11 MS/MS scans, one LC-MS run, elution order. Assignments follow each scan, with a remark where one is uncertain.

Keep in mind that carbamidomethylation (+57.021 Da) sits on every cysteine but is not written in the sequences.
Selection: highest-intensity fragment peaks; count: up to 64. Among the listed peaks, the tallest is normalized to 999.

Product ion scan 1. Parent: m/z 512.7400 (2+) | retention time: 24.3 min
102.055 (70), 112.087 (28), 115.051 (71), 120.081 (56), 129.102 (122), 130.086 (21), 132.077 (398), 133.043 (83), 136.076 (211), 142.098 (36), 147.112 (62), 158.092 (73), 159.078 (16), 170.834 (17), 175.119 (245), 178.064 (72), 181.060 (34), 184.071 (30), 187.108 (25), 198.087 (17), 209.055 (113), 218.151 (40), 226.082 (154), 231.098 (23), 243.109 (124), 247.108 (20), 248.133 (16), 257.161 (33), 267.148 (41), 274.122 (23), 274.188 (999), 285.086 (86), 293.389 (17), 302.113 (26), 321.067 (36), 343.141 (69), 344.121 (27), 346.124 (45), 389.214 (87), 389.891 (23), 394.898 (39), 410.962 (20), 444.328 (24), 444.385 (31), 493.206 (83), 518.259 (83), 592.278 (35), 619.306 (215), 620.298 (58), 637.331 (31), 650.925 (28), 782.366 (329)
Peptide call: NQYTEDVR
Assignment confidence: 99%
PTMs: none; Calculated monoisotopic mass: 1023.4621 Da; Error: +3.2 ppm; Share of listed intensity explained: 58%; From protein: Nitrogen fixation protein (FUT82_15470, A0A0B7GZ60)
Assignments:
102.055 imm E
112.087 imm R-17
136.076 imm Y
158.092 y1-17
175.119 y1
226.082 b2-17
231.098 TE internal
243.109 b2
257.161 y2-17
274.188 y2
346.124 TED internal
389.214 y3
518.259 y4
619.306 y5
782.366 y6

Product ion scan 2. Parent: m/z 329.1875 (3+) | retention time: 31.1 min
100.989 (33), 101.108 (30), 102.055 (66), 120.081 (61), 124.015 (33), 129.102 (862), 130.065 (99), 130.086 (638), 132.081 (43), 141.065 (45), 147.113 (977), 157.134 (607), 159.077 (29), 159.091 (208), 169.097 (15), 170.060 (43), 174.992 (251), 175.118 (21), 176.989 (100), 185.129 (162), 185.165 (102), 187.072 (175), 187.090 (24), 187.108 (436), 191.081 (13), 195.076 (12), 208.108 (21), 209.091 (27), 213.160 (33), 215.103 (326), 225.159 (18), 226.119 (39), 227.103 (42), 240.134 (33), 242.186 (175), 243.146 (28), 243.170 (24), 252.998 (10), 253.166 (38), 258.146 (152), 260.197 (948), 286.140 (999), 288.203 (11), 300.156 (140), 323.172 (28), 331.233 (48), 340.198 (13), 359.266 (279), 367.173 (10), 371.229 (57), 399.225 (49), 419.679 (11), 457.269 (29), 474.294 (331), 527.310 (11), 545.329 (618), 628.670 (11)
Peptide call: KNPEWALK
Assignment confidence: 99%
PTMs: none; Calculated monoisotopic mass: 984.5393 Da; Error: +1.4 ppm; Share of listed intensity explained: 42%; From protein: Transcription elongation factor GreA (greA, A0A0B7GV08)
Assignments:
101.108 a1
102.055 imm E
129.102 y1-18
130.086 y1-17
147.113 y1
159.091 imm W
226.119 b2-17
242.186 y2-18
243.146 b2
243.170 y2-17
260.197 y2
323.172 b3-17
331.233 y3
340.198 b3

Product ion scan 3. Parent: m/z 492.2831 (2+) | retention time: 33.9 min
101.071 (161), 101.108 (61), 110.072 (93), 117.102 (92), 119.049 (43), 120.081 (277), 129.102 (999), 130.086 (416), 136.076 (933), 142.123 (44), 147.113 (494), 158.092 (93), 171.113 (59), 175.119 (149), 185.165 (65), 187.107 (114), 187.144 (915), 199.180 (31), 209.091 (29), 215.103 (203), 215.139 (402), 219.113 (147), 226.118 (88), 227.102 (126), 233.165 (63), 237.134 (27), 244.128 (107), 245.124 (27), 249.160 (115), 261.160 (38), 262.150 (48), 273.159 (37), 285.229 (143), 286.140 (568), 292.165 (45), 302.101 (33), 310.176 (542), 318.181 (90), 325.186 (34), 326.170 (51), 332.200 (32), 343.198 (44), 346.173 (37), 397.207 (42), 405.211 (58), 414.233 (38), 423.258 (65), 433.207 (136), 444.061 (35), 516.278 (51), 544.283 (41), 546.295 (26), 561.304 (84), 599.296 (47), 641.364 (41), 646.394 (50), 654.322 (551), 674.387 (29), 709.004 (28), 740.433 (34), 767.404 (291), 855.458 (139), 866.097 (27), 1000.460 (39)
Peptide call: KDVAFIYK
Assignment confidence: 99%
PTMs: none; Calculated monoisotopic mass: 982.5488 Da; Error: +2.9 ppm; Share of listed intensity explained: 56%
Assignments:
101.108 a1
120.081 imm F
129.102 y1-18
130.086 y1-17
136.076 imm Y
147.113 y1
226.118 b2-18
227.102 b2-17
244.128 b2
286.140 DVA internal
292.165 y2-18
310.176 y2
318.181 VAF internal
325.186 b3-18
326.170 b3-17
343.198 b3
397.207 b4-17
414.233 b4
423.258 y3
433.207 DVAF internal
561.304 b5
641.364 y5
646.394 a6
674.387 b6
740.433 y6
855.458 y7

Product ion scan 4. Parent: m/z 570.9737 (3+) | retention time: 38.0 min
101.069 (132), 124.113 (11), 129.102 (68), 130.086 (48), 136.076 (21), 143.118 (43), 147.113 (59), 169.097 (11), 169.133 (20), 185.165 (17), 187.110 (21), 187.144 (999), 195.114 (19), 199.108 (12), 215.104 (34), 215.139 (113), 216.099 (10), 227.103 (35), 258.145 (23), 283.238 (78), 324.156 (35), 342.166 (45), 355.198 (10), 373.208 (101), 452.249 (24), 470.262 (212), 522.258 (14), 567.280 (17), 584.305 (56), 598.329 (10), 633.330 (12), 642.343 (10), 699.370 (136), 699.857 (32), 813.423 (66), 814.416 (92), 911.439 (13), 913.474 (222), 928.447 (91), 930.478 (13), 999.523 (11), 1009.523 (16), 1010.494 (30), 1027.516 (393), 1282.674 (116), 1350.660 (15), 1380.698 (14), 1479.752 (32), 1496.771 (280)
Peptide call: TIVDTNIRVDNPPEK
Assignment confidence: 90%
PTMs: none; Calculated monoisotopic mass: 1709.8948 Da; Error: +2.6 ppm; Share of listed intensity explained: 60%; From protein: Efflux RND transporter periplasmic adaptor subunit (FUT82_12195, A0A0B7GRZ7)
Assignments:
129.102 y1-18
130.086 y1-17
147.113 y1
187.110 y3^2
187.144 a2
195.114 PP internal
199.108 PE-28 internal
215.104 VD internal
215.139 b2
216.099 TN internal
227.103 PE internal
258.145 y2-18
324.156 PPE internal
355.198 y3-18
373.208 y3
452.249 y4-18
470.262 y4
567.280 y5-17
584.305 y5
633.330 y11-17^2
1282.674 y11
1479.752 y13-17
1496.771 y13

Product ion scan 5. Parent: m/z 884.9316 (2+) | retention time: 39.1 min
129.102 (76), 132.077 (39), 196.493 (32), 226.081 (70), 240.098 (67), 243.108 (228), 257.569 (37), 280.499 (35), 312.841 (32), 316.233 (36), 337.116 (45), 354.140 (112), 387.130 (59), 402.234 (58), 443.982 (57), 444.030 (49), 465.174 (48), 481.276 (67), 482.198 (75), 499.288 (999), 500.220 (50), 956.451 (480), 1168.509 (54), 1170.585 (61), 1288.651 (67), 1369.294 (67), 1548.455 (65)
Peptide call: EQNQVTIPECAPPTGK
Assignment confidence: 90%
PTMs: only the fixed ones; Calculated monoisotopic mass: 1767.8461 Da; Error: +1.4 ppm; Share of listed intensity explained: 76%; From protein: NADPH-dependent glutamate synthase (sudA, A0A0B7GTF1)
Assignments:
129.102 y1-18
240.098 b2-18
243.108 QN internal
354.140 b3-18
387.130 PEC internal
402.234 y4
481.276 y5-18
482.198 b4-18
499.288 y5
500.220 IPEC internal
956.451 y9
1170.585 y11

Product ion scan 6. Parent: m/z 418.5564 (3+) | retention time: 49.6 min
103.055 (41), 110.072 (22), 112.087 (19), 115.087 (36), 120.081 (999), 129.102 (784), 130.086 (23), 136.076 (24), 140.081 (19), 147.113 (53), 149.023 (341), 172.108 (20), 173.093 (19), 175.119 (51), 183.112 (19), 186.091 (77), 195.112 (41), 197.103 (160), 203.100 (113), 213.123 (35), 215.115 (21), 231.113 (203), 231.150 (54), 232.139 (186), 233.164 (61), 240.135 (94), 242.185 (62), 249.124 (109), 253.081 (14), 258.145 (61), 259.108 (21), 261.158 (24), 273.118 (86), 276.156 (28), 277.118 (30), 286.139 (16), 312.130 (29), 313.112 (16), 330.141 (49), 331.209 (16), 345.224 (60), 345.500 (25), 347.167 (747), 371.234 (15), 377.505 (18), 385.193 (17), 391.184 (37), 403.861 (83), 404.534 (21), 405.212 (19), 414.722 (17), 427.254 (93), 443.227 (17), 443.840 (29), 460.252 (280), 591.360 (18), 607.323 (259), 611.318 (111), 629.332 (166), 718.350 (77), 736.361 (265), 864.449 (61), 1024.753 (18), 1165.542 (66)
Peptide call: EFIKEFIGRD
Assignment confidence: 99%
PTMs: none; Calculated monoisotopic mass: 1252.6452 Da; Error: +1.7 ppm; Share of listed intensity explained: 53%; From protein: Signal recognition particle-docking protein FtsY (ftsY, A0A0B7GXF9)
Assignments:
112.087 imm R-17
120.081 imm F
233.164 FI-28 internal
240.135 KE-18 internal
242.185 IK internal
249.124 a2
258.145 KE internal
259.108 b2-18
261.158 FI internal
273.118 y2-17
277.118 b2
330.141 y3-17
347.167 y3
405.212 KEF internal
443.227 y4-17
460.252 y4
607.323 y5
629.332 b5-18
718.350 y6-18
736.361 y6
864.449 y7

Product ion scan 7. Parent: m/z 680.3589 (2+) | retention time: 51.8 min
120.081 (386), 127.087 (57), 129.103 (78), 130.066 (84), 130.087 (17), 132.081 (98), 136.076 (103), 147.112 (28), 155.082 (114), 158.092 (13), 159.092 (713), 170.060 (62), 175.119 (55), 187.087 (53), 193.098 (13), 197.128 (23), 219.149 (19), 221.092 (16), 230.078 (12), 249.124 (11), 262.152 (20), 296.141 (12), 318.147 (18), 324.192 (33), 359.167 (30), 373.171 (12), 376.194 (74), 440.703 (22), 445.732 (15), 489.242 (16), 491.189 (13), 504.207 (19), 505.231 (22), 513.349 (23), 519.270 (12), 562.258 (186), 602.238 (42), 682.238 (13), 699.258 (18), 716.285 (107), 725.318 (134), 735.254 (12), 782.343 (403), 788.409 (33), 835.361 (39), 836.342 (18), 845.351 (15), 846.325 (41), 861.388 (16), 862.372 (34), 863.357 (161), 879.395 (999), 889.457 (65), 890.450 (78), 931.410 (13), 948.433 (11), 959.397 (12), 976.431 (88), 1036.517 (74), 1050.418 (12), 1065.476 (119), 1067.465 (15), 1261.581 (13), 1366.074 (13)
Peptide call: (-17.03)-QIVFTCDRPIK
Assignment confidence: 90%
PTMs: cyclisation to pyroglutamate on the N-terminus; Calculated monoisotopic mass: 1358.7017 Da; Error: +1.2 ppm; Share of listed intensity explained: 15%; From protein: Chromosomal replication initiator protein DnaA (dnaA, A0A0B7GSL8)
Assignments:
120.081 imm F
129.103 y1-18
130.087 y1-17
147.112 y1
197.128 a2
324.192 b3
513.349 y4
788.409 y6
889.457 y7
1036.517 y8
Probable second peptide in the scan: KDENDNFIWPGYGENSR (3+), giving y1 175.119, y2 262.152, b3 373.171, y3 376.194, y5 562.258, b5 602.238, b6 716.285, y6 725.318, y7 782.343, b7 863.357, y8 879.395, b8 976.431, y9 1065.476

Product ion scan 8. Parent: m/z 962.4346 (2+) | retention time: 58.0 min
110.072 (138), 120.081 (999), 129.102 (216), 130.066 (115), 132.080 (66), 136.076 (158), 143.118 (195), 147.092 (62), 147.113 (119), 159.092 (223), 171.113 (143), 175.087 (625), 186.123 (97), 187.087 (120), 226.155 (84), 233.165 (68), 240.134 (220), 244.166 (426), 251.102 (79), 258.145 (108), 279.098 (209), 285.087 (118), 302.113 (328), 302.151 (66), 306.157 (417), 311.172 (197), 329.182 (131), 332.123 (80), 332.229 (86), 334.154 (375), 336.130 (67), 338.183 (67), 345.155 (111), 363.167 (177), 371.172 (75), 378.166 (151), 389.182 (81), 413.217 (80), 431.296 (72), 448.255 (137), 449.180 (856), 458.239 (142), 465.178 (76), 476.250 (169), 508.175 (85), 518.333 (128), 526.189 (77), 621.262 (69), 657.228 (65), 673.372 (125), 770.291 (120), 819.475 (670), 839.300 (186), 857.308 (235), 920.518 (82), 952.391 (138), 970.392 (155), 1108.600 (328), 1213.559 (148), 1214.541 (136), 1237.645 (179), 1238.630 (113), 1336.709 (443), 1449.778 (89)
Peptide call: FWDYVAEMGDEHSIPK
Assignment confidence: 90%
PTMs: none; Calculated monoisotopic mass: 1922.8509 Da; Error: +1.9 ppm; Share of listed intensity explained: 37%; From protein: Class B acid phosphatase (aphA, A0A0B7GUH3)
Assignments:
110.072 imm H
120.081 imm F
129.102 y1-18
136.076 imm Y
147.113 y1
159.092 imm W
226.155 y2-18
244.166 y2
306.157 a2
334.154 b2
338.183 HSI internal
378.166 DYV internal
449.180 b3
465.178 WDY internal
1213.559 y11
Probable second peptide in the scan: GISAFIVESTTPGFSVGKK (2+), giving b2 171.113, b3 258.145, b4 329.182, y3 332.229, y4 431.296, b5 476.250, y5 518.333, y8 819.475, y9 920.518, y11 1108.600, y12 1237.645, y13 1336.709

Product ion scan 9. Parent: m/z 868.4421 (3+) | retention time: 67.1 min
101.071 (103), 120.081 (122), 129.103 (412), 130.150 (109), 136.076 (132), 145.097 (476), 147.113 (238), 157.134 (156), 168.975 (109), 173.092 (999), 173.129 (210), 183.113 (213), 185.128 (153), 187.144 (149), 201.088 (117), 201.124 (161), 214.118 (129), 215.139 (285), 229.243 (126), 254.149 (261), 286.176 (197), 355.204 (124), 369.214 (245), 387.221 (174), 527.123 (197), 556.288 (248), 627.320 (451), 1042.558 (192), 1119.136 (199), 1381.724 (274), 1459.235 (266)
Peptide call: TALTVGVGTIMDSEEVM(+15.99)ILATGHNK
Assignment confidence: 60%
Alternative assignments: TALTVGVGTIM(+15.99)DSEEVMILATGHNK, probability 25%
Localization is not certain.
From protein: Glucosamine-6-phosphate deaminase (nagB, A0A0B7GPS1)
Assignments (top candidate):
129.103 y1-18
145.097 a2
147.113 y1
157.134 AL-28 internal
173.092 b2
173.129 TV-28 internal
183.113 TV-18 internal
185.128 AL internal
187.144 LT-28 internal
201.124 TV internal
214.118 GVG internal
215.139 LT internal
286.176 b3
369.214 b4-18
387.221 b4
556.288 y5
627.320 y6

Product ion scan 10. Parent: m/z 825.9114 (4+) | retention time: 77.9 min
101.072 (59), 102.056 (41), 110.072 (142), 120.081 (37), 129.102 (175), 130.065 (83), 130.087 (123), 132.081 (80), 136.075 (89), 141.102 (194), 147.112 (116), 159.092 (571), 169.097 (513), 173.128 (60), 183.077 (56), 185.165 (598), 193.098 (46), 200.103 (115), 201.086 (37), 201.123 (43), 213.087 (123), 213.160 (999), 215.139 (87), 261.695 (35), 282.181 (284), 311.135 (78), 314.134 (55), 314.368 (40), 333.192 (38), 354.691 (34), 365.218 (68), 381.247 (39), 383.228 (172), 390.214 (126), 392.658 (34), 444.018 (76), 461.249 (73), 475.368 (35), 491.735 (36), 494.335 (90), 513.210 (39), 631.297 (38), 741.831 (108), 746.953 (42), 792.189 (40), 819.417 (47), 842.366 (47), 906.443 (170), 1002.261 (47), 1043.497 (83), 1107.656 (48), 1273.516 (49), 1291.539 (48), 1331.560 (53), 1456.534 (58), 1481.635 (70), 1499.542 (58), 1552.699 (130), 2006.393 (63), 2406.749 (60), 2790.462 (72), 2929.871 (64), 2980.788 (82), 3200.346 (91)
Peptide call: VLIPAITPDWNSLEAQAGYSMHSGGMLAGWK
Assignment confidence: 90%
PTMs: none; Calculated monoisotopic mass: 3299.6107 Da; Error: +1.7 ppm; Share of listed intensity explained: 75%; From protein: NAD(P)-dependent alcohol dehydrogenase (adh, A0A0B7H1Q9)
Assignments:
101.072 imm Q
102.056 imm E
110.072 imm H
129.102 y1-18
130.087 y1-17
136.075 imm Y
141.102 PA-28 internal
147.112 y1
159.092 imm W
169.097 PA internal
173.128 SL-28 internal
183.077 EA-18 internal
185.165 a2
200.103 AQ internal
201.086 EA internal
201.123 SL internal
213.087 PD internal
213.160 b2
215.139 IT internal
282.181 IPA internal
314.134 TPD internal
333.192 y2
383.228 PAIT internal
390.214 y3
461.249 y4
494.335 b5
513.210 PDWN internal
631.297 y12^2
819.417 y8
906.443 y9
1043.497 y10
1552.699 y15

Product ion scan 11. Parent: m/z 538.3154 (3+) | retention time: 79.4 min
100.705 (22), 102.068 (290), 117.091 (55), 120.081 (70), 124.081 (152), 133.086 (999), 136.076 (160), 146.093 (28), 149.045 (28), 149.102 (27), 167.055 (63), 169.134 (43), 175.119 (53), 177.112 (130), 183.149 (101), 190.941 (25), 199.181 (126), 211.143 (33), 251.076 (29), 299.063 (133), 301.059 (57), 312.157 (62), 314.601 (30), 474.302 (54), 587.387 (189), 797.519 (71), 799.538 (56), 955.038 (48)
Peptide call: LIDPVDYPILSVLR
Assignment confidence: 90%
PTMs: none; Calculated monoisotopic mass: 1611.9236 Da; Error: +0.5 ppm; Share of listed intensity explained: 23%; From protein: Uncharacterized protein (FUT82_09640, A0A0B7GSL1)
Assignments:
136.076 imm Y
175.119 y1
199.181 a2
312.157 DPV internal
474.302 y4
587.387 y5
797.519 y7

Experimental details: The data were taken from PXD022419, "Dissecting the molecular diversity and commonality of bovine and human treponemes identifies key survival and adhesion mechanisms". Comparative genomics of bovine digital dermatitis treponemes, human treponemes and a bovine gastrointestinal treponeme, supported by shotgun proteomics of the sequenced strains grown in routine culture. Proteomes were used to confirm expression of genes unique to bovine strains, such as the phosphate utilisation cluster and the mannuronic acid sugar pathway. The peptides result from digestion with trypsin. Instrument for these spectra: Q Exactive.